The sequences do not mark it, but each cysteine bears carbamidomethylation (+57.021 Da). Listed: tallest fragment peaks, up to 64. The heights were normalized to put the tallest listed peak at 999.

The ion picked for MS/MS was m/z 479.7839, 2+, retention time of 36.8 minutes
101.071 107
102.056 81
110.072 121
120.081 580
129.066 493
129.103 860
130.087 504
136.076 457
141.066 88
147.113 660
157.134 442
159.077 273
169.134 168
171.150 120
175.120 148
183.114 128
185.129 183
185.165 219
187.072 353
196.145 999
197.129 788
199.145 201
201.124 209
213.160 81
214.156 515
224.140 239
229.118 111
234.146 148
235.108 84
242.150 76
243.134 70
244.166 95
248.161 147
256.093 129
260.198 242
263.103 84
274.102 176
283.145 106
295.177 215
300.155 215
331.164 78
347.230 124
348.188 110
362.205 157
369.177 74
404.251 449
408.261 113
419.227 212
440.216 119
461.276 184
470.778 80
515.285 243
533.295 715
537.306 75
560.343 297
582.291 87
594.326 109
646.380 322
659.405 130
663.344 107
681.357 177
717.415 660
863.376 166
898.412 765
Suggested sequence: QIAIEGSLK (0.99)
Elemental formula: C42H75N11O14
Calculated monoisotopic mass: 957.5495 Da
Precursor mass error: +3.9 ppm
Intensity explained: 43%
Bonds covered: 7 of 8
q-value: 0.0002
Peak labels:
101.071 107 a(1)
102.056 81 immonium E
110.072 121 unknown
120.081 580 unknown
129.066 493 unknown
129.103 860 y(1)-H2O
130.087 504 y(1)-NH3
136.076 457 unknown
141.066 88 unknown
147.113 660 y(1)
157.134 442 unknown
159.077 273 unknown
169.134 168 unknown
171.150 120 unknown
175.120 148 unknown
183.114 128 unknown
185.129 183 unknown
185.165 219 unknown
187.072 353 unknown
196.145 999 unknown
197.129 788 unknown
199.145 201 unknown
201.124 209 unknown
213.160 81 unknown
214.156 515 a(2)
224.140 239 b(2)-H2O
229.118 111 unknown
234.146 148 unknown
235.108 84 unknown
242.150 76 b(2)
243.134 70 unknown
244.166 95 unknown
248.161 147 unknown
256.093 129 internal EGS-H2O
260.198 242 y(2)
263.103 84 unknown
274.102 176 internal EGS
283.145 106 unknown
295.177 215 b(3)-H2O
300.155 215 internal IEG
331.164 78 unknown
347.230 124 y(3)
348.188 110 unknown
362.205 157 unknown
369.177 74 unknown
404.251 449 y(4)
408.261 113 b(4)-H2O
419.227 212 unknown
440.216 119 unknown
461.276 184 unknown
470.778 80 prec-H2O++
515.285 243 y(5)-H2O
533.295 715 y(5)
537.306 75 b(5)-H2O
560.343 297 unknown
582.291 87 unknown
594.326 109 b(6)-H2O
646.380 322 y(6)
659.405 130 unknown
663.344 107 unknown
681.357 177 b(7)-H2O
717.415 660 y(7)
863.376 166 unknown
898.412 765 unknown

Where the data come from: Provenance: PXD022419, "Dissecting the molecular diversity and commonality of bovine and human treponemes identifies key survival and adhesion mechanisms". Sample conditions: material: cell pellet. enzyme=trypsin. Instrument = Q Exactive.